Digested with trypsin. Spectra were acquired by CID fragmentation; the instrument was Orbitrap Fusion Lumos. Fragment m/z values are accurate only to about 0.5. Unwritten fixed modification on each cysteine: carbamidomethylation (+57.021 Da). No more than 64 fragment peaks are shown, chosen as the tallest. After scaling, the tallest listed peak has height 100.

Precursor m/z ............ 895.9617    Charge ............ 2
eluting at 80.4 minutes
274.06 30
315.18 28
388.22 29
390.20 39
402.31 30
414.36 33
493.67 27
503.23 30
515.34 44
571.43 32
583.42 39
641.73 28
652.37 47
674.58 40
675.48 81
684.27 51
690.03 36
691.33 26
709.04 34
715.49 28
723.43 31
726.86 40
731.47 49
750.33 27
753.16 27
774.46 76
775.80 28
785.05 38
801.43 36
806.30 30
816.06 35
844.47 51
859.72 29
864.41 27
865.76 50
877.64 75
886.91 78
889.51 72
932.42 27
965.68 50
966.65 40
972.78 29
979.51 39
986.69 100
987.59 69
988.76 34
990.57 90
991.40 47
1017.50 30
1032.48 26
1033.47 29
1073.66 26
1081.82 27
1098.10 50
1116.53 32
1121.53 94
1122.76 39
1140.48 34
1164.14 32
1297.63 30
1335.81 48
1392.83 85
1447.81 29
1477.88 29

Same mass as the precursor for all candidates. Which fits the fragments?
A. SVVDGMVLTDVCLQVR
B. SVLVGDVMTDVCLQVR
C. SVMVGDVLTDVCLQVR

B, i.e. SVLVGDVMTDVCLQVR. b and y ions matched in the spectrum: 11 for A, 14 for B and 10 for C.

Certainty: 99%
Ions assigned: y2 = 274.06, y3 = 402.31, y4 = 515.34, b6 = 571.43, b7-H2O = 652.37, y5 = 675.48, y6 = 774.46, b8 = 801.43, precursor-H2O++ = 886.91, y7 = 889.51, y8 = 990.57, y8 M+1 = 991.40, b10 = 1017.50, b11 = 1116.53, y9 = 1121.53, y11 = 1335.81, y12 = 1392.83